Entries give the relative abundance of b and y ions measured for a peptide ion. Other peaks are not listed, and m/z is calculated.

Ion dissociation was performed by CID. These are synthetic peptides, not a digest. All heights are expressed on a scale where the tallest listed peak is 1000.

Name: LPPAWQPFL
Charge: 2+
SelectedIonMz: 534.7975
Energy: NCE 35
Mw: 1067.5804
m_z: [504.282, 565.313, 693.372, 376.223, 937.493, 211.144, 379.234, 690.361, 308.197, 790.425, 279.170, 955.504, 858.451]
ab: [1000, 985, 741, 707, 188, 80, 54, 50, 49, 27, 20, 12, 10]
label: ["y4", "b5", "b6", "y3", "b8", "b2", "b4", "y5", "b3", "b7", "y2", "y8", "y7"]

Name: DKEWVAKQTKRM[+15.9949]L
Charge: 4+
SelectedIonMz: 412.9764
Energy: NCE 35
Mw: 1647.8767
m_z: [364.218, 426.245, 559.251, 545.824, 307.516, 469.259, 373.172, 563.333, 435.238, 457.589, 429.229, 658.320, 244.129, 396.723, 664.381, 792.440, 280.129, 638.863, 329.663, 286.489, 132.102, 729.357, 332.694, 187.090, 279.137, 362.857, 703.385, 493.259, 282.170, 222.132, 405.556, 857.452, 685.881, 188.449, 767.432, 759.398, 985.510, 122.568, 1086.558]
ab: [1000, 534, 353, 251, 233, 198, 177, 112, 90, 88, 79, 72, 67, 50, 43, 43, 40, 33, 31, 28, 27, 27, 22, 19, 17, 15, 13, 12, 12, 9, 7, 7, 3, 2, 2, 1, 1, 1, 1]
label: ["y9^3", "y10^3", "b4", "y9^2", "y7^3", "y11^3", "b3", "y4", "y3", "b11^3", "b7^2", "b5", "b2", "y6^2", "y5", "y6", "b4^2", "y10^2", "b5^2", "b7^3", "y1", "b6", "y5^2", "b3^2", "y2", "b9^3", "y11^2", "b8^2", "y4^2", "y5^3", "b10^3", "b7", "b11^2", "y4^3", "y12^2", "b12^2", "b8", "b2^2", "b9"]

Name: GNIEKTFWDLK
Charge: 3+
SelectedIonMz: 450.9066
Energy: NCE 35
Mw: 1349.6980
m_z: [590.324, 533.782, 561.303, 469.261, 546.261, 260.197, 172.072, 285.156, 354.689, 395.708, 281.155, 708.372, 375.224, 405.213, 809.419, 322.174, 414.198, 790.409, 643.341, 542.293, 147.113, 488.748, 602.803, 647.346, 937.514, 188.116, 271.650, 1091.516, 976.489]
ab: [1000, 438, 290, 155, 153, 145, 125, 76, 75, 68, 66, 45, 45, 19, 13, 12, 12, 12, 11, 9, 8, 8, 6, 3, 1, 1, 1, 1, 1]
label: ["y9^2", "y8^2", "y4", "y7^2", "b9^2", "y2", "b2", "b3", "y5^2", "b7^2", "y4^2", "y5", "y3", "y6^2", "y6", "b6^2", "b4", "b7", "b6", "b5", "y1", "b8^2", "b10^2", "y10^2", "y7", "y3^2", "b5^2", "b9", "b8"]

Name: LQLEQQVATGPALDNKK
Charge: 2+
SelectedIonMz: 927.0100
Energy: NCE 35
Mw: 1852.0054
m_z: [1014.558, 842.473, 943.521, 806.439, 1113.626, 785.452, 839.462, 910.499, 389.251, 504.278, 1369.743, 740.394, 1241.685, 749.897, 1011.547, 617.362, 1464.769, 484.277, 612.335, 1498.786, 1068.568, 1611.870, 1349.742, 870.468, 355.234, 685.375, 853.957, 1236.658, 688.399, 1578.812, 621.346, 1706.907, 275.208, 1165.621, 472.264, 557.317]
ab: [1000, 772, 519, 500, 421, 326, 223, 219, 193, 180, 153, 146, 146, 125, 123, 113, 95, 79, 76, 74, 70, 69, 69, 62, 54, 51, 37, 33, 23, 17, 14, 12, 9, 9, 7, 4]
label: ["y10", "y8", "y9", "y15^2", "y11", "y7", "b7", "b8", "y3", "y4", "y13", "b6", "y12", "y14^2", "b9", "y5", "b14", "b4", "b5", "y14", "b10", "y15", "b13", "y16^2", "b3", "y13^2", "b16^2", "b12", "y6", "b15", "y12^2", "b16", "y2", "b11", "y9^2", "y11^2"]

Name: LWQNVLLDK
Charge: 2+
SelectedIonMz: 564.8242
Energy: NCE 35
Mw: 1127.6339
m_z: [829.478, 300.171, 701.419, 488.308, 508.282, 375.224, 262.140, 641.341, 428.229, 754.425, 867.509, 982.536, 587.376, 1015.557, 542.272, 415.243]
ab: [1000, 372, 274, 136, 130, 127, 80, 73, 71, 68, 66, 50, 35, 35, 31, 20]
label: ["y7", "b2", "y6", "y4", "y8^2", "y3", "y2", "b5", "b3", "b6", "b7", "b8", "y5", "y8", "b4", "y7^2"]

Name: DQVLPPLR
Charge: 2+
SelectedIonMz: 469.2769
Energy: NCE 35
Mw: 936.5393
m_z: [482.309, 456.245, 595.393, 343.161, 694.461, 244.093, 385.256, 411.763, 553.298, 763.435, 175.119, 347.734, 241.658, 298.200, 288.203, 822.520, 650.351]
ab: [1000, 613, 427, 383, 309, 276, 13, 10, 8, 8, 7, 3, 3, 2, 1, 1, 1]
label: ["y4", "b4", "y5", "b3", "y6", "b2", "y3", "y7^2", "b5", "b7", "y1", "y6^2", "y4^2", "y5^2", "y2", "y7", "b6"]